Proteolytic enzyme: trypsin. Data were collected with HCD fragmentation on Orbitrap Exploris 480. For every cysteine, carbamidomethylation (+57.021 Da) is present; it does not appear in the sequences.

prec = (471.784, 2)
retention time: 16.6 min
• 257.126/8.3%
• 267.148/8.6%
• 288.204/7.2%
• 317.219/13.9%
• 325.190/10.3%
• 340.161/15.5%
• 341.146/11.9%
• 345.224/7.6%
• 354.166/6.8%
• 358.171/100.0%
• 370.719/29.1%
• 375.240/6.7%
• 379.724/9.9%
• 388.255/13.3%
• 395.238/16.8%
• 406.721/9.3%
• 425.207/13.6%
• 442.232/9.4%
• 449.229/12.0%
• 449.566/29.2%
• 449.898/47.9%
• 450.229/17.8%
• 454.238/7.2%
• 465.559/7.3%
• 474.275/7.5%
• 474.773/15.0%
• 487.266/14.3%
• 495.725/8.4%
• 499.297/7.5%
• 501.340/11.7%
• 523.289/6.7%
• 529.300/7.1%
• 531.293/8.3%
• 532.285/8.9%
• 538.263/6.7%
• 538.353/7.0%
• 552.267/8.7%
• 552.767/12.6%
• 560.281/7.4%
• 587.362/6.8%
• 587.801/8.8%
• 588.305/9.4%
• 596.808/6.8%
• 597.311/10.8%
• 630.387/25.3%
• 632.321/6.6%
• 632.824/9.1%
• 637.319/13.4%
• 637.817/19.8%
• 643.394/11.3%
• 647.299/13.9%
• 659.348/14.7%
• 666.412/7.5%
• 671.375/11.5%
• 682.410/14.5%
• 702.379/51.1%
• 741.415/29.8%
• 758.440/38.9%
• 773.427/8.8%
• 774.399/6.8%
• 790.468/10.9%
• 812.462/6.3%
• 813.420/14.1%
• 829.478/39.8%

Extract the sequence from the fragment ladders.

Precursor m/z = 471.784, charge = 2+, neutral mass = 941.553 Da.

y series, reading in from the C-terminus, initial value water plus a proton (19.018):
y? 317.219: +298.201 = an open gap
y? 388.255: +71.036 = A
y? 501.340: +113.085 = L/I
y? 630.387: +129.047 = E
y? 758.440: +128.053 = Q
y? 829.478: +71.038 = A
From the end of the y ladder to the whole peptide (MH+): 113.08 = L/I

Putting the steps together: LAQELA<298.201>. This is not a full sequence. L stands for leucine or isoleucine, which have the same mass.

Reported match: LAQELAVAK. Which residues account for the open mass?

Gap 298.201 -> VAK (298.200)
Its calculated mass is 941.555 Da, and the precursor gives 941.553.

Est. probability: 0.99
Annotation: 317.219: y3; 370.719: y7-18^2; 379.724: y7^2; 388.255: y4; 425.207: b4-17; 442.232: b4; 501.340: y5; 630.387: y6; 741.415: y7-17; 758.440: y7; 829.478: y8